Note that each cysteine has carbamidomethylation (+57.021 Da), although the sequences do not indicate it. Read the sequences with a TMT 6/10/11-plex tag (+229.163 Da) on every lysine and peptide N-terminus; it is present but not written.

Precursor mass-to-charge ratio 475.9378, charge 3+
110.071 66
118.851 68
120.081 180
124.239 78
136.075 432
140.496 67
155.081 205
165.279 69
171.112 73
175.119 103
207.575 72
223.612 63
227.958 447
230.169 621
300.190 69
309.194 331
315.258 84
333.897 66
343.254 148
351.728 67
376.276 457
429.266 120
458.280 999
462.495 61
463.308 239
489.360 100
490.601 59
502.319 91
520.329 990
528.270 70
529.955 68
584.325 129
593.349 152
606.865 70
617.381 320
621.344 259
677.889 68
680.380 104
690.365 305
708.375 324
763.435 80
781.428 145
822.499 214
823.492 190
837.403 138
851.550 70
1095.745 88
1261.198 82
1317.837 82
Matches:
* LDYSTPGSK, near certain
Elemental formula: C58[13C]8H106N12[15N]2O20; Mass error: -0.1 ppm; Observed mass: 1424.792 Da; Order not fixed by the main ion series: none
Matched peaks:
m/z 136.075: Y immonium
m/z 155.081: PG internal
m/z 230.169: intact tag
m/z 300.190: y4-H2O 2+
m/z 309.194: y4 2+
m/z 315.258: a1
m/z 343.254: b1
m/z 376.276: y1
m/z 458.280: b2
m/z 463.308: y2
m/z 502.319: y3-H2O
m/z 520.329: y3
m/z 593.349: a3
m/z 617.381: y4
m/z 621.344: b3
m/z 680.380: a4
m/z 690.365: b4-H2O
m/z 708.375: b4

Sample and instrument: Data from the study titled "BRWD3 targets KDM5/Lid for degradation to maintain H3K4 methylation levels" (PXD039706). Source species: Drosophila melanogaster. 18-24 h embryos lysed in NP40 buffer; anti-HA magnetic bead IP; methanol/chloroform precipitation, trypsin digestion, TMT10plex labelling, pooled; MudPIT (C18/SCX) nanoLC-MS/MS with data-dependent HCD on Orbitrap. The protein sample was treated with trypsin for digestion. MS/MS on Orbitrap Fusion, fragmentation by HCD.